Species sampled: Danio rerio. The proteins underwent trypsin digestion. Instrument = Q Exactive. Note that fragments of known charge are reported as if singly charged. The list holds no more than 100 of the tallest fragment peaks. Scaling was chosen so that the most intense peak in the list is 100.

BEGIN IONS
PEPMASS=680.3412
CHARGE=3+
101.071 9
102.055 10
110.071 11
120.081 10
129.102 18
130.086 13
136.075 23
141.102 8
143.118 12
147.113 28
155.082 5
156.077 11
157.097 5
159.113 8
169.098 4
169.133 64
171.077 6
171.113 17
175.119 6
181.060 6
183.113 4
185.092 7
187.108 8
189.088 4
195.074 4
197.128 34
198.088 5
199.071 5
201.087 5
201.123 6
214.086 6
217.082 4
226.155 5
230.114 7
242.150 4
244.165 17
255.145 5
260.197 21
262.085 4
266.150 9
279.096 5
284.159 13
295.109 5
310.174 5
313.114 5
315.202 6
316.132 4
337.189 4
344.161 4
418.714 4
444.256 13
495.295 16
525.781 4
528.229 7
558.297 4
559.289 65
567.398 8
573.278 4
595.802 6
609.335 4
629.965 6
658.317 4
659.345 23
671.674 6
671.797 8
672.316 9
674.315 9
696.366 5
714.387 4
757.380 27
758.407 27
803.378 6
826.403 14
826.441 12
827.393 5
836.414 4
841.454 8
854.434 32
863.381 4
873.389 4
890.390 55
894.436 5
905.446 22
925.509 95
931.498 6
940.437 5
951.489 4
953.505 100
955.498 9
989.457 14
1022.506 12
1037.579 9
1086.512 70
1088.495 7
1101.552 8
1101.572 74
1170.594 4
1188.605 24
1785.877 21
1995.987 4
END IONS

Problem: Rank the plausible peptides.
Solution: VSEVREGPVPVSEDPM(+15.99)APK, high

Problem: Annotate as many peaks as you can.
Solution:
y1: 147.11
y2: 244.17
y3: 315.20
y5: 559.29
y6: 674.32
y8: 890.39
y9: 989.46
y10: 1086.51
b2: 187.11
b7: 757.38
b8: 854.43
b9: 953.51
b10++: 525.78
y1-H2O: 129.10
y1-NH3: 130.09
y2-H2O: 226.16
y5-CH4SO: 495.30
y10-CH4SO: 1022.51
b2-H2O: 169.10
b8-H2O++: 418.71
a2: 159.11
a8: 826.44
a9: 925.51
PVS-H2O internal: 266.15
PVS internal: 284.16
PM(+15.99)A internal: 316.13
PVSED internal: 528.23
immonium E: 102.06